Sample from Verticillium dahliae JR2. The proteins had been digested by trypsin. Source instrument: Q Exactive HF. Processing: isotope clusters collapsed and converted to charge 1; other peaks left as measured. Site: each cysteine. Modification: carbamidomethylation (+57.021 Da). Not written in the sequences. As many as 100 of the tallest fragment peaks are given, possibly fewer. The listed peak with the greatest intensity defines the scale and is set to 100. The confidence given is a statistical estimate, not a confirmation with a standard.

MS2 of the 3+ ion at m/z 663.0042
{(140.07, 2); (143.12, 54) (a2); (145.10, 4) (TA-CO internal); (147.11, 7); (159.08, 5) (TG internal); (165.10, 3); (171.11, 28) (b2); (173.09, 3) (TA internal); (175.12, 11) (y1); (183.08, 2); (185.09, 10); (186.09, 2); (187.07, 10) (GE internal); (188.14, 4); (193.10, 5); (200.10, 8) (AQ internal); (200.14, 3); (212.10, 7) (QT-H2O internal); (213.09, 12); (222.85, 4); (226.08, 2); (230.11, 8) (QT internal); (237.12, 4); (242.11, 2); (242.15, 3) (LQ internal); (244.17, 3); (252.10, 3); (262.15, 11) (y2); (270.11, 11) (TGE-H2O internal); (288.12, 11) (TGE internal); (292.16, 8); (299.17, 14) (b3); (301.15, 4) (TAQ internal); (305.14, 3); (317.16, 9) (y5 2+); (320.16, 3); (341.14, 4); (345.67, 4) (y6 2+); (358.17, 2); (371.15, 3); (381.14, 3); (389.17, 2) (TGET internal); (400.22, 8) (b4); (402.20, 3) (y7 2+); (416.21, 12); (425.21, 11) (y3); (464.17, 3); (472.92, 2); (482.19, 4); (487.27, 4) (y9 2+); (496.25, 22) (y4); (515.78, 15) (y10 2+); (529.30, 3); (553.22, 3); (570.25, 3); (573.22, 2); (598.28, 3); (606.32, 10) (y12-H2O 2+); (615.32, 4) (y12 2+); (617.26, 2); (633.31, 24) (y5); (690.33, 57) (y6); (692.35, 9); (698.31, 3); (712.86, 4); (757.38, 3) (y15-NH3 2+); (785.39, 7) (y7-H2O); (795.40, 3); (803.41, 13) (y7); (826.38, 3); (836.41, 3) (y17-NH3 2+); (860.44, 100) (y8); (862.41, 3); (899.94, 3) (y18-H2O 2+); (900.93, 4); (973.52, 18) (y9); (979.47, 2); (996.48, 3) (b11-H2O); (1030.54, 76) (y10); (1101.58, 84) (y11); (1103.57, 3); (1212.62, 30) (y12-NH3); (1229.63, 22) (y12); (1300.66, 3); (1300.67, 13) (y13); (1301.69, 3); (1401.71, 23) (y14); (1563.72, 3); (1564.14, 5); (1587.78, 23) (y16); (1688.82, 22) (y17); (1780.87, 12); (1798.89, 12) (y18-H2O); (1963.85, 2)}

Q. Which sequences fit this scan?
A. GLQTGETAQAGLGLGHAYSR (almost certain, 99%)

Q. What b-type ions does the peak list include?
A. b2, b3 and b4.

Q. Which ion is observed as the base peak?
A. The identity of the m/z 860.44 peak is y8: the last 8 residues (GLGHAYSR), charge 1+.

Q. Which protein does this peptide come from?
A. Nucleolar protein 56 (BJF96_g5776, A0AA45AKM7), residues 144 to 163; the same sequence is also encoded elsewhere (other genes: 1).

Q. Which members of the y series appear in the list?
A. y1, y2, y3, y4, y5, y6, y7, y8, y9, y10, y11, y12, y13, y14, y16 and y17.